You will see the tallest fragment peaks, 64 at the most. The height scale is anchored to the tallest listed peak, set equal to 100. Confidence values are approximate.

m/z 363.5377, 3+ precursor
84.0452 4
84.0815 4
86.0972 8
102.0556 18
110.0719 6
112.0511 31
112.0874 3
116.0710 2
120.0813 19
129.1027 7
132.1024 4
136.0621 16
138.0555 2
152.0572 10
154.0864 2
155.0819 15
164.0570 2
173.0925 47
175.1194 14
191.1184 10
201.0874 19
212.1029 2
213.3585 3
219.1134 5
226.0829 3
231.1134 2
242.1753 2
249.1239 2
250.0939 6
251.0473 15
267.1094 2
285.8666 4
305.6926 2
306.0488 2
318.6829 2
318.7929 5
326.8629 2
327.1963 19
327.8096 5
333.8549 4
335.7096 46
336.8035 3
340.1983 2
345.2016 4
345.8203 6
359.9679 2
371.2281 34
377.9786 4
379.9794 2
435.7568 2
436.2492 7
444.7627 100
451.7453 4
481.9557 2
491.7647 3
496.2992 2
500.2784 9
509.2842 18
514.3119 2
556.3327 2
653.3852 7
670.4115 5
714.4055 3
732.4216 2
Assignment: AEFAPNKRR
Match probability: 0.99
Alternative assignments: none in contention
Molecular formula: C47H77N17O13
Calculated mass: 1087.5887 Da
Mass error: +2.4 ppm
Intensity explained: 66%
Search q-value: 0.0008
Protein match: Non-POU domain-containing octamer-binding protein (NONO, Q15233)
Measured neutral mass: 1087.591 Da
Fragment ions: Imm-E-H2O at 84.0452, Imm-K-NH3 at 84.0815, Imm-E at 102.0556, Imm-R-NH3 at 112.0874, Imm-F at 120.0813, a2 at 173.0925, y1 at 175.1194, int. FA-CO at 191.1184, b2 at 201.0874, int. PN at 212.1029, int. FA at 219.1134, y5-NH3^2 at 327.1963, y5^2 at 335.7096, int. PNK at 340.1983, y6^2 at 371.2281, y7-NH3^2 at 436.2492, y7^2 at 444.7627, int. PNKR at 496.2992, y8-H2O^2 at 500.2784, y8^2 at 509.2842, y4-NH3 at 556.3327, y5-NH3 at 653.3852, y5 at 670.4115

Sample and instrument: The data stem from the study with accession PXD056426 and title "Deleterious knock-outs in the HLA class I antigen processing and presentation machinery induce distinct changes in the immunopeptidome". Material from Homo sapiens was analysed. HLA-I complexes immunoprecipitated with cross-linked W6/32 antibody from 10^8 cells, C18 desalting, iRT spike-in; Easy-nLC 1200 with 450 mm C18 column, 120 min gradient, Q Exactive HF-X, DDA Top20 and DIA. Recorded for this sample: strain: HAP1; material: cultured cells; extract: HLA class I immunopeptides (W6/32 immunoprecipitation). Which protease was used? None; the peptides were measured undigested. Fragment ions were generated by HCD.